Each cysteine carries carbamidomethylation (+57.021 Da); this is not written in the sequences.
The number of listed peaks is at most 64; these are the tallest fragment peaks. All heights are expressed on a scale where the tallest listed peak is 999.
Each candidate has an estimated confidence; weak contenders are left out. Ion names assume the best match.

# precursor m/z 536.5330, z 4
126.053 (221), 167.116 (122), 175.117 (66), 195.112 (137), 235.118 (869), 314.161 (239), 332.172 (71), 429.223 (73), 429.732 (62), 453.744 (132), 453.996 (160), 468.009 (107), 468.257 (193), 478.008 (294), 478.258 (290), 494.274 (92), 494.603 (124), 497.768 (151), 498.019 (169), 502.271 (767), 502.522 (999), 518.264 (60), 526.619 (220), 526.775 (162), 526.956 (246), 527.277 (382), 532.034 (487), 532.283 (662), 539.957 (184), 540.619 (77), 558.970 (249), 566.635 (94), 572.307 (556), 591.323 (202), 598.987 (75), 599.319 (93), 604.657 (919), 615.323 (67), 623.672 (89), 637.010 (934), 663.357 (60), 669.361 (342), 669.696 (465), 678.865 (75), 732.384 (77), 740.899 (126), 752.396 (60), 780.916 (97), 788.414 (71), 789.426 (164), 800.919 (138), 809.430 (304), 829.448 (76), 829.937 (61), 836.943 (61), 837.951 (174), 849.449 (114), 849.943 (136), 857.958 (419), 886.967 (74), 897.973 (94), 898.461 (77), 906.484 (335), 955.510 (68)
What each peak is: 809.430 [y13++]; 539.957 [y13+++]; 857.958 [y14++ +P]; 572.307 [y14+++]; 906.484 [y15++ +P]; 604.657 [y15+++]; 453.744 [y15++++]; 637.010 [y16+++ +P]; 478.008 [y16++++]; 669.361 [y17+++ +P]; 502.271 [y17++++]; 235.118 [b2 +HP]; 332.172 [b3 +P]; 429.223 [b4 +P]; 898.461 [b8]; 663.357 [b17+++]; 849.449 [y14-NH3++]; 897.973 [y15-NH3++]; 314.161 [b3-H2O]; 752.396 [b7-H2O]; 800.919 [b14-H2O++]; 532.034 [parent-H2O++++]; 532.283 [parent-NH3++++]; 195.112 [internal PP]; 453.996 [y15++++ isotope]; 478.258 [y16++++ isotope]; 502.522 [y17++++ isotope]; 669.696 [y17+++ isotope]
Plausible peptides:
1. HPPPPPFQNQQRPPRRGH - 90%
Modified residues: none | Elemental formula: C95H143N35O23 | Precursor error: -3.1 ppm | Share of listed intensity explained: 69% | Cleavages seen: 7 of 17 | Organism: Homo sapiens | Order not shown by the fragments: P6-Q8, N9-G17

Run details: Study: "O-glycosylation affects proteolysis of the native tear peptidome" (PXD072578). The sample material stems from Homo sapiens. Enzyme field: none; sample not digested. Spectra were acquired by HCD fragmentation; the instrument was Orbitrap Eclipse.